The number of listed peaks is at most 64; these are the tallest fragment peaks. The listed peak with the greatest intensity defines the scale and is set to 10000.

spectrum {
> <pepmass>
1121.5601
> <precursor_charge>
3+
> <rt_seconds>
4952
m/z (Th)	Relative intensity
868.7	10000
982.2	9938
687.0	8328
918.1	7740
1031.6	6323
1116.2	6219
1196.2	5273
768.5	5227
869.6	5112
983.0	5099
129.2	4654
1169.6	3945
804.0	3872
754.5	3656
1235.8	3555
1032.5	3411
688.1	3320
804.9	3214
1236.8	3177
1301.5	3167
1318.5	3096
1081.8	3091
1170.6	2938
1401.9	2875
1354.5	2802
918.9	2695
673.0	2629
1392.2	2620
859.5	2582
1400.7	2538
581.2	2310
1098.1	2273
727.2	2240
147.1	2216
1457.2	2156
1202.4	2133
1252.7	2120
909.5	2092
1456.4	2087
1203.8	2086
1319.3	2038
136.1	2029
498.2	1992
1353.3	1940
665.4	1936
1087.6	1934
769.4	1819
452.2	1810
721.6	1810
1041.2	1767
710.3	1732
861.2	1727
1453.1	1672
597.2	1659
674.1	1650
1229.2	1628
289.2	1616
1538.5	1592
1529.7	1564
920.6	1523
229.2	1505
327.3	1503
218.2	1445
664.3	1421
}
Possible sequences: {"RGLPQLGTLGAGNHYAEVQVVDDIYDEYAAK": "almost certain"}
Mass error: +0.2 ppm | Matched intensity: 53% | Organism: Xenopus laevis | Measured neutral mass: 3361.658 Da | Order taken from the database: R1-L3, P4-L6, G7-N13, Y25-D26
Explained peaks:
y1 147.1
y2 218.2
y3 289.2
y4 452.2
y5 581.2
y9 1087.6
y10 1202.4
y11 1301.5
y12 1400.7
y18^3+ 710.3
b3 327.3
b6 665.4
b13 1235.8
b14^2+ 687.0
b15^2+ 768.5
b16^2+ 804.0
b17^2+ 868.7
b18^2+ 918.1
b19^2+ 982.2
b20^2+ 1031.6
b23^2+ 1196.2
b24^2+ 1252.7
b26^2+ 1392.2
b27^2+ 1456.4
a1 129.2
y7 or b17-H2O^2+ 859.5
Imm-Y 136.1
b13 M+1 1236.8

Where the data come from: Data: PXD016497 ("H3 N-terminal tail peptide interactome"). Origin (species): Xenopus laevis. Sample conditions: material: egg extract; extract: biotinylated H3.3 N-terminal tail peptide pull-down, streptavidin beads. The protein sample was treated with trypsin for digestion. Data were collected with HCD fragmentation on Orbitrap Fusion. Fragment masses are of low resolution, good to about 0.5 m/z.